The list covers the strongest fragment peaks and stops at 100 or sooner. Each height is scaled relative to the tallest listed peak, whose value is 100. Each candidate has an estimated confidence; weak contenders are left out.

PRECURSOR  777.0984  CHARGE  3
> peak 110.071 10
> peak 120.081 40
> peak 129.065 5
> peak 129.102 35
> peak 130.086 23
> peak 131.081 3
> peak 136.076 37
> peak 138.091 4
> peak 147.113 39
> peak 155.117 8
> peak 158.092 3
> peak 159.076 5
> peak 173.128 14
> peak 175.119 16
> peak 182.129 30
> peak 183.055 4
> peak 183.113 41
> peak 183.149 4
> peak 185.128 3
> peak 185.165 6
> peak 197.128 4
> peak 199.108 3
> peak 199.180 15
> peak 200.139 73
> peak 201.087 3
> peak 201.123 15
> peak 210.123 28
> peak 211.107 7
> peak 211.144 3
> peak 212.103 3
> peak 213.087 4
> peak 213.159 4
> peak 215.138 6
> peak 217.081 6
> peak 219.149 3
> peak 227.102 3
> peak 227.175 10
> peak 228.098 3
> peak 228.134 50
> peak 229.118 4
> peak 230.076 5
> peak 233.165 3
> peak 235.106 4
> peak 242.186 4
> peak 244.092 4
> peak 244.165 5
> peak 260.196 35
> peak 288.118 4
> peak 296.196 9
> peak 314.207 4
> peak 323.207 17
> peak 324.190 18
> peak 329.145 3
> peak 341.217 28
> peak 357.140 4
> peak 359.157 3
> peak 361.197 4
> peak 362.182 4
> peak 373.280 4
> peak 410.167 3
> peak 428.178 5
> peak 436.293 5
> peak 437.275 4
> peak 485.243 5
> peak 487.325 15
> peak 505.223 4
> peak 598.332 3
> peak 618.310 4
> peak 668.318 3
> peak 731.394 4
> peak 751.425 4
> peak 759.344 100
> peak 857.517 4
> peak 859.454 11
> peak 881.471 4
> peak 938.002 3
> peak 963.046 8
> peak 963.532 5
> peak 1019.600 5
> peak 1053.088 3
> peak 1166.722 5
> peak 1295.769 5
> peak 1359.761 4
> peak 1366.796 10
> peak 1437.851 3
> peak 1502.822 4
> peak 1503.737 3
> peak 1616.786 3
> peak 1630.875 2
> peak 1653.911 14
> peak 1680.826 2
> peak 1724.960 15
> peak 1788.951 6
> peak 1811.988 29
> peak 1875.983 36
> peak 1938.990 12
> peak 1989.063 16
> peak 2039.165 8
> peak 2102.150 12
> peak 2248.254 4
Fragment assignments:
147.11 y1
260.20 y2
373.28 y3
487.33 y4
244.17 y4 2+
857.52 y7
1359.76 y11
751.43 y13 2+
1630.88 y14
859.45 y15 2+
1788.95 y16
1875.98 y17
1989.06 y18
2102.15 y19
228.13 b2
341.22 b3
129.10 y1-H2O
130.09 y1-NH3
242.19 y2-H2O
1166.72 y10-CH4SO
1295.77 y11-CH4SO
1366.80 y12-CH4SO
1653.91 y15-CH4SO
1724.96 y16-CH4SO
1811.99 y17-CH4SO
210.12 b2-H2O
211.11 b2-NH3
323.21 b3-H2O
324.19 b3-NH3
436.29 b4-H2O
437.28 b4-NH3
881.47 b9-H2O
1938.99 b18-H2O
200.14 a2
131.08 internal SA-CO
159.08 internal SA
173.13 internal LS-CO
183.11 internal LS-H2O
185.17 internal VL-CO
199.18 internal LL-CO
201.09 internal EA
201.12 internal LS
213.16 internal VL
217.08 internal SE
227.18 internal LL
230.08 internal DN
288.12 internal ASE
296.20 internal LLS-H2O
314.21 internal LLS
329.15 internal VDN
359.16 internal ASEA
485.24 internal RVDN
Likeliest peptide: QVLLSASEAAEM(+15.99)ILRVDNILK [0.99]
Modified residues: oxidation on M12
Calculated mass: 2328.2723 Da
Precursor mass error: +0.5 ppm
Share of listed intensity explained: 65%
Bond coverage: 13 of 20
Measured neutral mass: 2328.273 Da
Residues the ladder does not order: Q1-V2, E11-L14, R15-D17

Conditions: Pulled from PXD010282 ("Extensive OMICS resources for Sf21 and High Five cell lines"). Species in the dataset: Spodoptera frugiperda and Trichoplusia ni. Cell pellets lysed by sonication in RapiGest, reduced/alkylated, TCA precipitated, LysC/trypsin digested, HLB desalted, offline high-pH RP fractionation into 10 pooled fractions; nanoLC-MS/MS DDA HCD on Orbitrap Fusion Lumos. Conditions of this sample: strain: Sf21; material: cells; extract: tryptic peptides, high pH reversed-phase prefractionated; method: MaxQuant Andromeda peak list, HCD FTMS. Proteolysis: trypsin. Note that fragments of known charge are reported as if singly charged.